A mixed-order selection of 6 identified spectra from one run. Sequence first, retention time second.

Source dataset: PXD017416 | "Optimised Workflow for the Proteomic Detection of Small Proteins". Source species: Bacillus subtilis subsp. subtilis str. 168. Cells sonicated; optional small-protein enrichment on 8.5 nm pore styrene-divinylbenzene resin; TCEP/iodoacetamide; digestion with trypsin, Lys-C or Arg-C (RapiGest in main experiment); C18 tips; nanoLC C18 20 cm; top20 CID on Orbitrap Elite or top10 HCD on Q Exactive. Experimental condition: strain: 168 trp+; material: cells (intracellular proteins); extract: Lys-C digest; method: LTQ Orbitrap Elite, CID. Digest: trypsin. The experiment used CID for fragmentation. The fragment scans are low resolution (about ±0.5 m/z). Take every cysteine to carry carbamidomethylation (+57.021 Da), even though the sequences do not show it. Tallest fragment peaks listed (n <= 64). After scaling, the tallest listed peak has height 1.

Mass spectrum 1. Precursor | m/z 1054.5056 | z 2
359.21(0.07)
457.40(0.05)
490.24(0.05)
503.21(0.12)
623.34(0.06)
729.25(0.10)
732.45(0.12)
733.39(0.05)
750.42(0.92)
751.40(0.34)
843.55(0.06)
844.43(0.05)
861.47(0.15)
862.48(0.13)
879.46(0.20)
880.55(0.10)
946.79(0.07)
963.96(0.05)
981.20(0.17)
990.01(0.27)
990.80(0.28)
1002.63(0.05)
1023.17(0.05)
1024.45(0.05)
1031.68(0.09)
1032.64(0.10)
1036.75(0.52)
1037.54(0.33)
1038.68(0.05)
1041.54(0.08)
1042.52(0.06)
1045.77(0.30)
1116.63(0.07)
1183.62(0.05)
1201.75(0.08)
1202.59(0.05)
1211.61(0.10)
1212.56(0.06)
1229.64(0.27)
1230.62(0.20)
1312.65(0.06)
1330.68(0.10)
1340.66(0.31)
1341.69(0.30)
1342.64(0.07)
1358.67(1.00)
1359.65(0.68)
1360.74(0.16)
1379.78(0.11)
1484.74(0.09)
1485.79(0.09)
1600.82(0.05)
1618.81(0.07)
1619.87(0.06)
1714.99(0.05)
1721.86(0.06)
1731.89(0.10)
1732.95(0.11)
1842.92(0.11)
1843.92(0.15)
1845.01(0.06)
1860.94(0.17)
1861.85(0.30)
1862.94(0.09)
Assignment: ESGIGREGGSEGIEPYLETK, probability 99%
Ions assigned: 490.24 -> y4; 750.42 -> y6; 879.46 -> y7; 1379.78 -> y13; 1721.86 -> y16; 946.79 -> y18^2+; 990.01 -> y19^2+; 729.25 -> b7; 843.55 -> b9; 1116.63 -> b12; 1229.64 -> b13; 1358.67 -> b14; 1618.81 -> b16; 1731.89 -> b17; 1860.94 -> b18; 732.45 -> y6-H2O; 1031.68 -> y9-H2O; 1032.64 -> y9-NH3; 981.20 -> y19-H2O^2+; 1041.54 -> b11-H2O; 1211.61 -> b13-H2O; 1340.66 -> b14-H2O; 1600.82 -> b16-H2O; 1714.99 -> b17-NH3; 1842.92 -> b18-H2O; 1843.92 -> b18-NH3; 1330.68 -> a14; 861.47 -> y7-H2O or y16^2+; 1045.77 -> p-H2O^2+; 751.40 -> y6 iso1; 880.55 -> y7 iso1; 1230.62 -> b13 iso1; 1359.65 -> b14 iso1; 1619.87 -> b16 iso1; 1732.95 -> b17 iso1; 1845.01 -> b18-NH3 iso1
RT (min): 31.8

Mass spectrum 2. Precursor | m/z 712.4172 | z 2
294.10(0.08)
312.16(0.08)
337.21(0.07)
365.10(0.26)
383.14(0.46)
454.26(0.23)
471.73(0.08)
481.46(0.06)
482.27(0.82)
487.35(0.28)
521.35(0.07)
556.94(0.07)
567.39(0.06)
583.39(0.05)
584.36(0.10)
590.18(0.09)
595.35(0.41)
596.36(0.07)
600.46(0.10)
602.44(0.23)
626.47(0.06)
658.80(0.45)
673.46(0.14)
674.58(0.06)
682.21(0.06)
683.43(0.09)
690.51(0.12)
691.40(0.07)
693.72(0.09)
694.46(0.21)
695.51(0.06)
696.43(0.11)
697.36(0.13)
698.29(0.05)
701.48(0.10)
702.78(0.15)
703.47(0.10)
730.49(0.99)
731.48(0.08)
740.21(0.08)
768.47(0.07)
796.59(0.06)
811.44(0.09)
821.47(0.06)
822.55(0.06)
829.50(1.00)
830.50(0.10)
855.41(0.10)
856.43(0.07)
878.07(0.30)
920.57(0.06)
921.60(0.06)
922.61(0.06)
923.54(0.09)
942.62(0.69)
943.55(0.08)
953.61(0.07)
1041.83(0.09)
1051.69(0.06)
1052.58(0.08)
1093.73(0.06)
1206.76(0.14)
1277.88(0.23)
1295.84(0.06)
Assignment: (pyro)-QISAVIVGADRIAK, probability 99%
Ions assigned: 487.35 -> y4; 602.44 -> y5; 673.46 -> y6; 730.49 -> y7; 829.50 -> y8; 942.62 -> y9; 1041.83 -> y10; 521.35 -> y10^2+; 556.94 -> y11^2+; 600.46 -> y12^2+; 312.16 -> b3; 383.14 -> b4; 482.27 -> b5; 595.35 -> b6; 694.46 -> b7; 822.55 -> b9; 1093.73 -> b11; 1206.76 -> b12; 1277.88 -> b13; 584.36 -> y5-H2O; 811.44 -> y8-H2O; 1295.84 -> y13-NH3; 294.10 -> b3-H2O; 920.57 -> b10-NH3; 454.26 -> a5; 567.39 -> a6; 703.47 -> p-H2O^2+; 596.36 -> b6 iso1; 674.58 -> y6 iso1; 695.51 -> b7 iso1; 731.48 -> y7 iso1; 830.50 -> y8 iso1; 943.55 -> y9 iso1
RT (min): 44.3

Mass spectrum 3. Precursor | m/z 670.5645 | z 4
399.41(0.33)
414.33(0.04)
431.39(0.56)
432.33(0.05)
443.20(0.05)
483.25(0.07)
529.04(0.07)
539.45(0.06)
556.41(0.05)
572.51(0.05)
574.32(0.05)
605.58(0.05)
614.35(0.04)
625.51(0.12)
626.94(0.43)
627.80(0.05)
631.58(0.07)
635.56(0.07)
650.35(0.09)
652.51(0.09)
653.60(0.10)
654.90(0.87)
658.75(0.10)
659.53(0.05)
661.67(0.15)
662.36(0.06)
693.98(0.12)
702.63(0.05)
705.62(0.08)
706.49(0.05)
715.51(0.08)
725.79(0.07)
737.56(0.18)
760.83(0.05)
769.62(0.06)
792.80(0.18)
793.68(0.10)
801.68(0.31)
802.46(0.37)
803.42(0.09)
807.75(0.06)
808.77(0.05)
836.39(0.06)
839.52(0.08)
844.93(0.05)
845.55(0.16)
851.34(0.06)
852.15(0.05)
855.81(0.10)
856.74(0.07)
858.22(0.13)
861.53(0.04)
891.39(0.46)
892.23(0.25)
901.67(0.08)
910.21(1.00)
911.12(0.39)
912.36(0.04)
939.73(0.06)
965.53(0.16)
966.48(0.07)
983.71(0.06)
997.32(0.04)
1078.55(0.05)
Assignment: GREACLDYIQSHWSDM(ox)RPNSLK, probability 98%
Ions assigned: 861.53 -> y7; 431.39 -> y7^2+; 625.51 -> y10^2+; 693.98 -> y11^2+; 737.56 -> y12^2+; 801.68 -> y13^2+; 858.22 -> y14^2+; 626.94 -> y15^3+; 414.33 -> b4; 574.32 -> b5; 802.46 -> b7; 965.53 -> b8; 1078.55 -> b9; 910.21 -> b15^2+; 803.42 -> b7 iso1; 966.48 -> b8 iso1
RT (min): 30.8

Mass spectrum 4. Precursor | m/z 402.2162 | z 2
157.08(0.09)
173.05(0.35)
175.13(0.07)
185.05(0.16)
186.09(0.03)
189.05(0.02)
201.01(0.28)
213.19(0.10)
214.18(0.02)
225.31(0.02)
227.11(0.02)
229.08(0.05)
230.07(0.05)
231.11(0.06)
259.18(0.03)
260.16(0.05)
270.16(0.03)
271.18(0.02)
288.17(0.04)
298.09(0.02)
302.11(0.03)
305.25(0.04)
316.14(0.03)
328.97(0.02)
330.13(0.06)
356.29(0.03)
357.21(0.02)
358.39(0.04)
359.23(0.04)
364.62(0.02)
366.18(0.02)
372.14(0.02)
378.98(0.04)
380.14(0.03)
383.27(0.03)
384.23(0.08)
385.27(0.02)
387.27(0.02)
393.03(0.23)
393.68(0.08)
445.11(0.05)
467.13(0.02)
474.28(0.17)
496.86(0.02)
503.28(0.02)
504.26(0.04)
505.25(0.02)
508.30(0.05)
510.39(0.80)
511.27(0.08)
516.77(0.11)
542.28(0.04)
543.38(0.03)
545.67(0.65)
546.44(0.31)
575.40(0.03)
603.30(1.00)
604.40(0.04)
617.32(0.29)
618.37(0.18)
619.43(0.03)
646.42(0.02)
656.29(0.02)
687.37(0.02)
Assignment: VTEDAIR, probability 95%
Ions assigned: 175.13 -> y1; 288.17 -> y2; 359.23 -> y3; 474.28 -> y4; 603.30 -> y5; 201.01 -> b2; 330.13 -> b3; 445.11 -> b4; 157.08 -> y1-H2O; 270.16 -> y2-H2O; 173.05 -> a2; 393.03 -> p-H2O^2+; 604.40 -> y5 iso1
RT (min): 27.6

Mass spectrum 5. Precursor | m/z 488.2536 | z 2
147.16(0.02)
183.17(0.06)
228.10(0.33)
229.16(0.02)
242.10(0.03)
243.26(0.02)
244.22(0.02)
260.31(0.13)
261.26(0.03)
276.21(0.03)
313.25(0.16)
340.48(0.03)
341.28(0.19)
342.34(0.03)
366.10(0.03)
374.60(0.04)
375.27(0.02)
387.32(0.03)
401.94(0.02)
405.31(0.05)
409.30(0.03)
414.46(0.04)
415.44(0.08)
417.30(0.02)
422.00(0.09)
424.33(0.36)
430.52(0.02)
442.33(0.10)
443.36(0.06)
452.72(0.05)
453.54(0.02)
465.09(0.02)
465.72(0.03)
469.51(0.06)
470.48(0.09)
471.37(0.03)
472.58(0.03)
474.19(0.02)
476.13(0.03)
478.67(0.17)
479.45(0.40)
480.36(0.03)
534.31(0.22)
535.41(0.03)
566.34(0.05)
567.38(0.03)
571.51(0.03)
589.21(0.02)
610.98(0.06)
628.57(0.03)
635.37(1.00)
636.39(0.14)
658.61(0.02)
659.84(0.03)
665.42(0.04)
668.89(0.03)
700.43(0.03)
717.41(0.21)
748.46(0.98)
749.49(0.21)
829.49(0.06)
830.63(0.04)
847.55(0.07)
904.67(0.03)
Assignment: AGVITEEEK, probability 99%
Ions assigned: 147.16 -> y1; 276.21 -> y2; 405.31 -> y3; 534.31 -> y4; 635.37 -> y5; 748.46 -> y6; 847.55 -> y7; 228.10 -> b3; 341.28 -> b4; 442.33 -> b5; 571.51 -> b6; 700.43 -> b7; 387.32 -> y3-H2O; 313.25 -> a4; 424.33 -> y7^2+ or b5-H2O; 479.45 -> p-H2O^2+; 535.41 -> y4 iso1; 636.39 -> y5 iso1; 749.49 -> y6 iso1
RT (min): 13.8

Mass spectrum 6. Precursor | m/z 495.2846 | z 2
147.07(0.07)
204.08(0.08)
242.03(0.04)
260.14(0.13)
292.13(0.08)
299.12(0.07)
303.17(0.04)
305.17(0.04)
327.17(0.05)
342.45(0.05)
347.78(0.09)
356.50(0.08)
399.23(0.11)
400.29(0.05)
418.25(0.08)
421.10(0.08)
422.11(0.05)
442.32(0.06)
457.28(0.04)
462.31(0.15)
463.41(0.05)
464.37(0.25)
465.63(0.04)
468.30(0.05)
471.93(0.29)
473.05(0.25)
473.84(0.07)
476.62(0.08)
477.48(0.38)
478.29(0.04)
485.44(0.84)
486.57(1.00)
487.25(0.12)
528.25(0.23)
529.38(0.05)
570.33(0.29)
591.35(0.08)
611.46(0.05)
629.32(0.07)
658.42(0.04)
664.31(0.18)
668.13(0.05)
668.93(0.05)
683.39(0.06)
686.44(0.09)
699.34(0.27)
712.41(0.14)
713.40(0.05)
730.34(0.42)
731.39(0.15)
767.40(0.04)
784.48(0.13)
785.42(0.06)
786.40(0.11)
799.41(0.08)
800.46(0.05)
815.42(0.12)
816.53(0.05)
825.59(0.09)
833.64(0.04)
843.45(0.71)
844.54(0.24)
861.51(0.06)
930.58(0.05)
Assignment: RLEETTLK, probability 98%
Ions assigned: 147.07 -> y1; 260.14 -> y2; 462.31 -> y4; 591.35 -> y5; 399.23 -> b3; 528.25 -> b4; 629.32 -> b5; 730.34 -> b6; 843.45 -> b7; 712.41 -> b6-H2O; 815.42 -> y7-H2O or a7; 486.57 -> p-H2O^2+; 487.25 -> p-NH3^2+; 463.41 -> y4 iso1; 529.38 -> b4 iso1; 731.39 -> b6 iso1; 844.54 -> b7 iso1
RT (min): 12.3